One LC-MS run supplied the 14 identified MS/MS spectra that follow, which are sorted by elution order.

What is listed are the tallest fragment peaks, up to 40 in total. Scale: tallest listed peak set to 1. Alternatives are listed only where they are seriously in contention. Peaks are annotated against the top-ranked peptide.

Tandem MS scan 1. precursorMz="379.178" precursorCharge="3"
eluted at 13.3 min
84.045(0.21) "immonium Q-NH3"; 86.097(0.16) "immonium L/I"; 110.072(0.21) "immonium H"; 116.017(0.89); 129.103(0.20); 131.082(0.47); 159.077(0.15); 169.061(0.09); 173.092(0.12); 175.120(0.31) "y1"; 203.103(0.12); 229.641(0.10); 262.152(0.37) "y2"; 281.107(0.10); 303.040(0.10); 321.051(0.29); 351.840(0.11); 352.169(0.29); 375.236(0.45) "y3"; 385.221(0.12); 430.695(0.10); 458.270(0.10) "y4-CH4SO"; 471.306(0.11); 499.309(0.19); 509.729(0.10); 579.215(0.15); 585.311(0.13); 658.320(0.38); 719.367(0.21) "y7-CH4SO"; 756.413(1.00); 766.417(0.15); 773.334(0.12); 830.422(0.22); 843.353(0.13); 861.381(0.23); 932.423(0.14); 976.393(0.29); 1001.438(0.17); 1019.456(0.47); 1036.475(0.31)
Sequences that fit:
  QSHSSSM(+15.99)ISR, fairly high, 90%
PTMs: oxidation on M7; Chemical formula: C43H74N16O18S; Order not fixed by the main ion series: Q1-M7

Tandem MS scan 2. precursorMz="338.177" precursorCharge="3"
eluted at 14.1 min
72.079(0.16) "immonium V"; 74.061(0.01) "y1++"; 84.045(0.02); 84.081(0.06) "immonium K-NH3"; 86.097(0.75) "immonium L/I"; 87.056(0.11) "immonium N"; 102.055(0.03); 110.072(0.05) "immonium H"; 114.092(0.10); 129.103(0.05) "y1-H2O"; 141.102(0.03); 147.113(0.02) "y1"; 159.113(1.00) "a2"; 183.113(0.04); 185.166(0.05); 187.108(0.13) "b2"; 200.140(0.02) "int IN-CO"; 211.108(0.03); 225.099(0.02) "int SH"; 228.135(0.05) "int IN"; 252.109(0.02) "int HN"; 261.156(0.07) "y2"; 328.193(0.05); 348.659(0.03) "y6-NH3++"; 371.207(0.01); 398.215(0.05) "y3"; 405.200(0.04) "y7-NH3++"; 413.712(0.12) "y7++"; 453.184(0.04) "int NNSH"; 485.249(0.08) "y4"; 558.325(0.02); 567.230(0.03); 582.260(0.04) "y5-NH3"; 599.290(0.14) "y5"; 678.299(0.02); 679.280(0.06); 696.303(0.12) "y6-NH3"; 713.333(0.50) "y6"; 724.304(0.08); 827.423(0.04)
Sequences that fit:
  SVINNSHNK, high, 99%
PTMs: none; Chemical formula: C41H69N15O15; Order not fixed by the main ion series: S1-V2

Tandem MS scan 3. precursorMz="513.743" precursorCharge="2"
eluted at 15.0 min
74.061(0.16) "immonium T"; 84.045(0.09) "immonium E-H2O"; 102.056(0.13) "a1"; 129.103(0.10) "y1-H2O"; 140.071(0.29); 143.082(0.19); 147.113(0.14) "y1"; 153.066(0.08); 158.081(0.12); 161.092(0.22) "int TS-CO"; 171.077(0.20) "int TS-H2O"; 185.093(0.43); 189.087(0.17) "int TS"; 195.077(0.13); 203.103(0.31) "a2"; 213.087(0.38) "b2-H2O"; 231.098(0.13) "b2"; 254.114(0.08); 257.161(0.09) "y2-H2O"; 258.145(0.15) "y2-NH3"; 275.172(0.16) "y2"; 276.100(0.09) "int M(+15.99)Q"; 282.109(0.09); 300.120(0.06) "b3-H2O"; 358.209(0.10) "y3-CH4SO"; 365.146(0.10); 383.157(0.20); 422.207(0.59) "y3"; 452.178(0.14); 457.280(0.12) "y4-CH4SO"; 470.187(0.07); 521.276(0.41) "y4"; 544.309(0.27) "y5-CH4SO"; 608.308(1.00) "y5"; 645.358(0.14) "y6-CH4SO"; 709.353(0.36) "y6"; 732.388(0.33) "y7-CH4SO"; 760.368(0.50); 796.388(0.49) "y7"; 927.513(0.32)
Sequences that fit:
  ETSTSVM(+15.99)QK, high, 99%
PTMs: oxidation on M7; Chemical formula: C40H71N11O18S; Order not fixed by the main ion series: E1-T2

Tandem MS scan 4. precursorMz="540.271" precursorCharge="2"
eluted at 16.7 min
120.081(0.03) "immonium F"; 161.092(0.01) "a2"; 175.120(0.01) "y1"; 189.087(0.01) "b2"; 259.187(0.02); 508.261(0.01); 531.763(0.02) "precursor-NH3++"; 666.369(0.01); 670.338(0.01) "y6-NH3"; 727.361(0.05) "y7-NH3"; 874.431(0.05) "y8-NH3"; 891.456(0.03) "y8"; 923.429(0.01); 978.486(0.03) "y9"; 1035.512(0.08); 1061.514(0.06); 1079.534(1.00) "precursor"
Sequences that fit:
  TSFGGQNRGR, fairly high, 90%
PTMs: none; Chemical formula: C43H70N18O15; Order not fixed by the main ion series: F3-G9

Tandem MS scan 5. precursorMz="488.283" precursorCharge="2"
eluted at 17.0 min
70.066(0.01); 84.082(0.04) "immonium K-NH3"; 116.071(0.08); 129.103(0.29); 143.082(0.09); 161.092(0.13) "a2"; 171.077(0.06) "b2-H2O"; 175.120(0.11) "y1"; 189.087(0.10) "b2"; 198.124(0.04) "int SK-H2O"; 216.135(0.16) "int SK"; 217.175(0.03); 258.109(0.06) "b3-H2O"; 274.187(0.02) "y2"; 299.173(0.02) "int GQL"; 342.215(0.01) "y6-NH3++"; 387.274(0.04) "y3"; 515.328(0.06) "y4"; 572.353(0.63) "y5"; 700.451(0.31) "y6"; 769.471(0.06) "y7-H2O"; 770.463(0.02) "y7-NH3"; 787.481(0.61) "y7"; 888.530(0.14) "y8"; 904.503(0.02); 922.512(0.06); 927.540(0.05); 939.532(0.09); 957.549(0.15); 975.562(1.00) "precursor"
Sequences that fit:
  STSKGQLVR, high, 99%
PTMs: none; Chemical formula: C40H74N14O14; Order not fixed by the main ion series: none

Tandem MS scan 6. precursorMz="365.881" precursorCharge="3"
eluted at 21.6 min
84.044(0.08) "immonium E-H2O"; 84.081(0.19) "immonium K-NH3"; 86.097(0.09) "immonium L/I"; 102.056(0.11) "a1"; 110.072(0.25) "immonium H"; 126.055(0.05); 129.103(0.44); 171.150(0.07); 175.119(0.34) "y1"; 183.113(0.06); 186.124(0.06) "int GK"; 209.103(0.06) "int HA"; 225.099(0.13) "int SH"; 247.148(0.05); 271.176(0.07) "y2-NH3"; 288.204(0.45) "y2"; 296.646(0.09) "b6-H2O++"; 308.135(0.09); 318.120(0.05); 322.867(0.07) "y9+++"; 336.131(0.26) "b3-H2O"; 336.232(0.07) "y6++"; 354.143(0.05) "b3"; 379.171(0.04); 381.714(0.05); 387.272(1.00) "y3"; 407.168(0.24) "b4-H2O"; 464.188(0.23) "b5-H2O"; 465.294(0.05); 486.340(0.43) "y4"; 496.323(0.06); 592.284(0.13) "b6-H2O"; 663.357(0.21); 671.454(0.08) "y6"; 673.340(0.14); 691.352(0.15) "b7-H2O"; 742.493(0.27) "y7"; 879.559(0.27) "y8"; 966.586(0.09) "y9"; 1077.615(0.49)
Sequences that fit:
  ESHAGKVVLR, high, 99%
PTMs: none; Chemical formula: C47H82N16O14; Order not fixed by the main ion series: G5-K6

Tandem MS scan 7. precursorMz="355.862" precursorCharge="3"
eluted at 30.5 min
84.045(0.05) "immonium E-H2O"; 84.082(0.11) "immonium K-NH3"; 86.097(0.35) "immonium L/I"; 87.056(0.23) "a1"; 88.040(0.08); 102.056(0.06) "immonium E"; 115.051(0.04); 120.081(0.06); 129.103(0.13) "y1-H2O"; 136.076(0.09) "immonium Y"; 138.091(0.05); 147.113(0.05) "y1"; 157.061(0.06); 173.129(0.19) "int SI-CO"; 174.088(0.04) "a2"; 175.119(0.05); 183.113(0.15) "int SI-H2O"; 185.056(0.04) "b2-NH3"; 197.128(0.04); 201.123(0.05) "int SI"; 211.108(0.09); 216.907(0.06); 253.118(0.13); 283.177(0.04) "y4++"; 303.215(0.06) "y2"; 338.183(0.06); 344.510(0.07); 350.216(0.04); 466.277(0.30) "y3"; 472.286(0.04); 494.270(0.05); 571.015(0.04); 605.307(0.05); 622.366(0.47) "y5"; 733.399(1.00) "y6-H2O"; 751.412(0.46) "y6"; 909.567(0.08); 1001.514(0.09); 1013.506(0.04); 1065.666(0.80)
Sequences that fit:
  NSIEGVYRK, high, 99%
PTMs: none; Chemical formula: C46H76N14O15; Order not fixed by the main ion series: N1-I3

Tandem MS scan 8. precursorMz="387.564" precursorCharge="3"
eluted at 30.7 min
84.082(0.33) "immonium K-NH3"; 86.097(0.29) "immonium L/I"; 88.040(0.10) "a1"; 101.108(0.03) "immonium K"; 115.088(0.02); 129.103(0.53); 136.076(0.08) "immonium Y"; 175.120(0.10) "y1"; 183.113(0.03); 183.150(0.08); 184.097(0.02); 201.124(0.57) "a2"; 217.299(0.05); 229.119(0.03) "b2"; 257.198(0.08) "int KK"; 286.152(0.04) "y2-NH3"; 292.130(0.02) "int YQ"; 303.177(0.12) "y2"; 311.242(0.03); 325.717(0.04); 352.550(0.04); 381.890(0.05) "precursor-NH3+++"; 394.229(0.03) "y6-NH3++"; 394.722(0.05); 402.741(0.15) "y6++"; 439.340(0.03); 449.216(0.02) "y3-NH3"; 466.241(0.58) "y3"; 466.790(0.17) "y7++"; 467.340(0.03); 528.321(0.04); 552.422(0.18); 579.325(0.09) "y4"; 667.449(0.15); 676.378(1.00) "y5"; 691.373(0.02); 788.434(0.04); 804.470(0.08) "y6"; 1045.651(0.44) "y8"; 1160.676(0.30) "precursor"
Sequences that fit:
  DLKKPIYQR, high, 99%
PTMs: none; Chemical formula: C53H89N15O14; Order not fixed by the main ion series: none

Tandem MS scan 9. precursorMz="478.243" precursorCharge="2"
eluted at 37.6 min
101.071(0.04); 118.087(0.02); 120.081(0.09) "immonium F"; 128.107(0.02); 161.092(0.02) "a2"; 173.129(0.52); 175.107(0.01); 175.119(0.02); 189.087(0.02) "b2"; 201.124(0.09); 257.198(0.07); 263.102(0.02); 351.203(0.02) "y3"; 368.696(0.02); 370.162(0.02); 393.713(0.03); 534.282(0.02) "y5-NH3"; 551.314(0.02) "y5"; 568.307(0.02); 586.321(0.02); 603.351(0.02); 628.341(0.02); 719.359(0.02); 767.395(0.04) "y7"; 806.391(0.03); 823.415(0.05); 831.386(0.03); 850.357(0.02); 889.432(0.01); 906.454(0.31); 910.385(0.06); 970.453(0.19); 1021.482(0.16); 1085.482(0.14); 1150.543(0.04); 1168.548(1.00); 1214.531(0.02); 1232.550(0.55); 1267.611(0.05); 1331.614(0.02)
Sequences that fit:
  TSSETVFGK, fairly high, 85%
  anything else, very low, 15%
PTMs: none; Chemical formula: C41H66N10O16; Order not fixed by the main ion series: T1-S2, S3-E4, T5-V6, F7-K9
Likely also present: TVFDM(+15.99)SGQGRYR (3+, m/z 478.23): y1 175.119, b2 201.124, y7 823.415, y8 970.453, y9 1085.482, y10 1232.550, y11 1331.614

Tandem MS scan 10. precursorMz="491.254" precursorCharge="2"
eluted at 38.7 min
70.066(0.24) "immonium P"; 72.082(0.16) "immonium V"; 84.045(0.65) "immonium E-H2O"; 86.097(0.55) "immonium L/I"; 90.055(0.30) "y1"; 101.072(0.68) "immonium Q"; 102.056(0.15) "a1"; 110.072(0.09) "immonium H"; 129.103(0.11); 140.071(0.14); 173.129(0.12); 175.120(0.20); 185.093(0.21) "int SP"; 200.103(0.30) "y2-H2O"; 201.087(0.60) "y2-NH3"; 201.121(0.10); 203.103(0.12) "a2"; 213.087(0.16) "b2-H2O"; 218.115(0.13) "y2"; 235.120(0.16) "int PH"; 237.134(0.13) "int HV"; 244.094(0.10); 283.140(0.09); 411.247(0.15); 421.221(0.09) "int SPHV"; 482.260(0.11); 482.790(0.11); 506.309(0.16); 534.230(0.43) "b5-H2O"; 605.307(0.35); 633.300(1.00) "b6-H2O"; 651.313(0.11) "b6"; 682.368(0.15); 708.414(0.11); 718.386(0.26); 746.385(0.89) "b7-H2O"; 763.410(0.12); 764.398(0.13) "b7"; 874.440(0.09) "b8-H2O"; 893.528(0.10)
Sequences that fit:
  ETSPHVIQA, fairly high, 90%
PTMs: none; Chemical formula: C42H68N12O15; Order not fixed by the main ion series: E1-V6

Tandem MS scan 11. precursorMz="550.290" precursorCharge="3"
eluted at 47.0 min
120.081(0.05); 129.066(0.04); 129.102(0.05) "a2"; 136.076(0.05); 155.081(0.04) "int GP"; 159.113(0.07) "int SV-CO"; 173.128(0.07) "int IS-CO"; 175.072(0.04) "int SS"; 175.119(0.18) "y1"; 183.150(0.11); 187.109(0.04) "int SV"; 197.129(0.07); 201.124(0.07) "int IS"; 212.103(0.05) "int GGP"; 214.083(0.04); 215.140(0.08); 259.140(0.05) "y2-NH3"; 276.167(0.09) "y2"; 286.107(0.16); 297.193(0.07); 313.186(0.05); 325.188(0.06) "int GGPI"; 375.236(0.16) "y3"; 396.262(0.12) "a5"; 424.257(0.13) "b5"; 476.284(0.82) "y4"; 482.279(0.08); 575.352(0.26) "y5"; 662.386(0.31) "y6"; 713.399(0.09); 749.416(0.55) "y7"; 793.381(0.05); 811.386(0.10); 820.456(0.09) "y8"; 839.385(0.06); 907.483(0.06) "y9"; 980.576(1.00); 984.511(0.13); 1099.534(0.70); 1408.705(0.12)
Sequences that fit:
  VGGPISSGSSASSVTVTR, high, 99%
PTMs: none; Chemical formula: C67H117N21O27; Order not fixed by the main ion series: V1-I5, S6-S9

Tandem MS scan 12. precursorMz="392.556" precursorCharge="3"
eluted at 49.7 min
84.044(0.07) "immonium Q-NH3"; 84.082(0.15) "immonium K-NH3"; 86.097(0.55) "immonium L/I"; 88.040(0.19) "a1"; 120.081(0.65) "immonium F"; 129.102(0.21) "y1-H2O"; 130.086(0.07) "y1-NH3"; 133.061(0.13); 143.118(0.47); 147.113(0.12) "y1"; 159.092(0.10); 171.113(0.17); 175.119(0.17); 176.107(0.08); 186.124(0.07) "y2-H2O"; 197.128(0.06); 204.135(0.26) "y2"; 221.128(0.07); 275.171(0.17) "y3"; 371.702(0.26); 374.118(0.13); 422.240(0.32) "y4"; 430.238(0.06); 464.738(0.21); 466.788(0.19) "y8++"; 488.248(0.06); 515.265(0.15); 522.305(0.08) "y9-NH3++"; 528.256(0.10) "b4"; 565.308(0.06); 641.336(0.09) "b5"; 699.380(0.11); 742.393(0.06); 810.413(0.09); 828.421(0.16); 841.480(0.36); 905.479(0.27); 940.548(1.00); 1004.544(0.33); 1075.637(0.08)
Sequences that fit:
  DQQRLIFAGK, high, 99%
PTMs: none; Chemical formula: C52H86N16O15; Order not fixed by the main ion series: D1-Q2, Q3-R4

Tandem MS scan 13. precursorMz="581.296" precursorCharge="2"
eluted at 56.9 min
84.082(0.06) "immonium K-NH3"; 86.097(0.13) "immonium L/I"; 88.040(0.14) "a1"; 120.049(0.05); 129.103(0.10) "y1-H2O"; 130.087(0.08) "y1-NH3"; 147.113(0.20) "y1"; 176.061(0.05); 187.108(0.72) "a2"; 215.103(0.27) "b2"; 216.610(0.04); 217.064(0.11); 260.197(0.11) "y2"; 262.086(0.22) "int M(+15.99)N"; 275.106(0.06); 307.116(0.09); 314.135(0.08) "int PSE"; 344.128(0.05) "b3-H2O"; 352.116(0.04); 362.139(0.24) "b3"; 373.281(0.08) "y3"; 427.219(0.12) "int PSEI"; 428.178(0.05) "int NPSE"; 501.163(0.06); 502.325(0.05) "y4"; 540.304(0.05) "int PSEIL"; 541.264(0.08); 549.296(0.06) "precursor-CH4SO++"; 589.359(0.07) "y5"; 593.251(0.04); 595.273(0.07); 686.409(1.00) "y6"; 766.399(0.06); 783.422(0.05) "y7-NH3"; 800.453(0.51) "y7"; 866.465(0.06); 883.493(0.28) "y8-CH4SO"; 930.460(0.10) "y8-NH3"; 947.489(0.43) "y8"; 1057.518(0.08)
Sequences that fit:
  DVM(+15.99)NPSEILK, high, 99%
PTMs: oxidation on M3; Chemical formula: C49H84N12O18S; Order not fixed by the main ion series: D1-V2

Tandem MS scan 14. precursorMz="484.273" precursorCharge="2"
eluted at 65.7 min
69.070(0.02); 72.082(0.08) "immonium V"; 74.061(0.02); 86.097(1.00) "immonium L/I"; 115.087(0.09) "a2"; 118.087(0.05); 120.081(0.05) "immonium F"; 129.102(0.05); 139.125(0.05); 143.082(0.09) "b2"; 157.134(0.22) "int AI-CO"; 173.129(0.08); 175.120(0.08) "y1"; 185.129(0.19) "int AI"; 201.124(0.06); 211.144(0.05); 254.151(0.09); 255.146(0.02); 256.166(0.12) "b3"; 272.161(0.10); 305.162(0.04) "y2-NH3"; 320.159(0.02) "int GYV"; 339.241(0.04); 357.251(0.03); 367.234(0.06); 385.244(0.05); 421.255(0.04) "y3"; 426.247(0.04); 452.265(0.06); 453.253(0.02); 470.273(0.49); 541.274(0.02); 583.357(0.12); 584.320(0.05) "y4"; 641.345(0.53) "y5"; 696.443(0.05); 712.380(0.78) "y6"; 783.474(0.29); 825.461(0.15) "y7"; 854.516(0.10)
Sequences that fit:
  AAIAGYVFR, high, 99%
PTMs: none; Chemical formula: C46H70N12O11; Order not fixed by the main ion series: V7-F8

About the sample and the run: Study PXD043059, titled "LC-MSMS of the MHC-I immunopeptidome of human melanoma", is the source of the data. This one is from Homo sapiens. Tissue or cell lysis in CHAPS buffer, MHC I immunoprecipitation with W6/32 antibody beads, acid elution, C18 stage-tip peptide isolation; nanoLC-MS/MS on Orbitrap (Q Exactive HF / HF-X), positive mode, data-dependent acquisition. Sample conditions: extract: MHC class I immunoprecipitated peptides. There was no protease digestion in this experiment.